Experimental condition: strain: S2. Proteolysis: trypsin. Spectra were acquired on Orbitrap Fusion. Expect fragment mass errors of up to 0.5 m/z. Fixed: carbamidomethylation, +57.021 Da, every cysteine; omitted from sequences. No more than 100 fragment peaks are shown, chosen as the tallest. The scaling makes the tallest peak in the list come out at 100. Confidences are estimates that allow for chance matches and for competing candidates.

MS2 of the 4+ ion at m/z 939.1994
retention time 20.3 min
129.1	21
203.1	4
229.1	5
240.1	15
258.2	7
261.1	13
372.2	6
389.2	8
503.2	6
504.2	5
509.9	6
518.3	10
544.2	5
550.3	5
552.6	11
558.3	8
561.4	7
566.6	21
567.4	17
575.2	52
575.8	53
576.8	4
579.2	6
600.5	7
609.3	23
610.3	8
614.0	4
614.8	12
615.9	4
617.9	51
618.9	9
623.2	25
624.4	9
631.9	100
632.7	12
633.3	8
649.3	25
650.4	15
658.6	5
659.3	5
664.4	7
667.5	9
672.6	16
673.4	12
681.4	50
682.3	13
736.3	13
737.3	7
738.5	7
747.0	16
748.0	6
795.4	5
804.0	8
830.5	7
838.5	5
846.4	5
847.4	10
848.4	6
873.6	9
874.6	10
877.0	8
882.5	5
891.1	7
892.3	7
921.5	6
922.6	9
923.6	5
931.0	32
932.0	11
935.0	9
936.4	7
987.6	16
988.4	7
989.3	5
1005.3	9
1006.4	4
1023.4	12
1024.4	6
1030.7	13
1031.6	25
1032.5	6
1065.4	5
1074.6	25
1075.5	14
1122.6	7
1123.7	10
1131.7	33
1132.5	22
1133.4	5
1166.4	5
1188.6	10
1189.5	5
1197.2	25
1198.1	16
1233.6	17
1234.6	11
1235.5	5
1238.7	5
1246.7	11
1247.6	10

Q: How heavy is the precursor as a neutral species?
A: M = (m/z − 1.00728) × 4 = 3752.768 Da.

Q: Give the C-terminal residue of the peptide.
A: Lysine, i.e. K.

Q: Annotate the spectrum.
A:
y2: 261.1
y3: 389.2
y5: 649.3
y6: 736.3
y8: 936.4
y9: 1023.4
y11: 1233.6
y15 2+: 830.5
y17 2+: 931.0
y18 2+: 987.6
y20 2+: 1074.6
y21 2+: 1131.7
y22 2+: 1197.2
y23 2+: 1246.7
b2: 258.2
b5: 579.2
b8: 921.5
b9 2+: 518.3
b10 2+: 575.2
b11 2+: 631.9
b12 2+: 681.4
b13 2+: 747.0
b14 2+: 804.0
b15 2+: 847.4
b24 3+: 873.6
y1-H2O: 129.1
y3-NH3: 372.2
b2-H2O: 240.1
prec-H2O 4+: 935.0
y6 isotope: 737.3
y9 isotope: 1024.4
y11 isotope: 1234.6

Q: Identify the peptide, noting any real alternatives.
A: KEPSHNNNNNIVMNSSINSGMTHPISSLSPYQNK
Match confidence: 0.99

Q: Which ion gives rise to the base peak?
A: Peak at m/z 631.9, assigned b11 2+: the first 11 residues (KEPSHNNNNNI), charge 2+.

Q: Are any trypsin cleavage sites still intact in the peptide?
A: 1 left uncut: after K1.

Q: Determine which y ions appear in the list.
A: y2, y3, y5, y6, y8, y9, y11, y15, y17, y18, y20, y21, y22 and y23.

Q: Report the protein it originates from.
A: Replication protein A 70 kDa DNA-binding subunit (RPA1, Q24492, Drosophila melanogaster), residues 145 to 178.